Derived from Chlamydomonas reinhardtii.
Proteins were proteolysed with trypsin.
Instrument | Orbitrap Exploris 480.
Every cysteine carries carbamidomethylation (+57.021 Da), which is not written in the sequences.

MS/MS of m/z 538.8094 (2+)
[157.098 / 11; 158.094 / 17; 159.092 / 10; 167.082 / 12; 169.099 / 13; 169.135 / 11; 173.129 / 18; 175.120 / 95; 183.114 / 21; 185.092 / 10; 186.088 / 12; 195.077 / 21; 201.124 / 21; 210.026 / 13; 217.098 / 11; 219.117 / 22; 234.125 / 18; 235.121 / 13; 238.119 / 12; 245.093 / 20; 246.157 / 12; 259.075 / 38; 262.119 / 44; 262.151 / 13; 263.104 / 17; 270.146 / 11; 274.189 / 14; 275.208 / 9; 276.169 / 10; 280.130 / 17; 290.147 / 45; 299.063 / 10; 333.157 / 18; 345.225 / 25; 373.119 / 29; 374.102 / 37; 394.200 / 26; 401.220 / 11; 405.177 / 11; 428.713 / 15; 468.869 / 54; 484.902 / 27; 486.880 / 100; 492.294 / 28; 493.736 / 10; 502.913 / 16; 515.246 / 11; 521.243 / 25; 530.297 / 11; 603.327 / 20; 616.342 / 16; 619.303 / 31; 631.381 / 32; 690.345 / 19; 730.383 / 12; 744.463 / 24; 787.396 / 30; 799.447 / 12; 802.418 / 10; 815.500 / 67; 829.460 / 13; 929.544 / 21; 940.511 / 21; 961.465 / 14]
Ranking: {"FNALEQVKK": "very high"}
PTMs: none | Molecular formula: C49H81N13O14 | Share of listed intensity explained: 19% | Cleavages seen: 5 of 8 | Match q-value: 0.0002 | From protein: Cytochrome b559 subunit alpha (psbE, P48268) | Protein's organism: Chlamydomonas reinhardtii | Precursor neutral mass: 1075.604 Da
What each peak is: a2 (234.125); b2-NH3 (245.093); b2 (262.119); y2 (275.208); b3 (333.157); prec-NH3^2+ (530.297); y5 (631.381); y6 (744.463); b7 (802.418); y7 (815.500); y8 (929.544)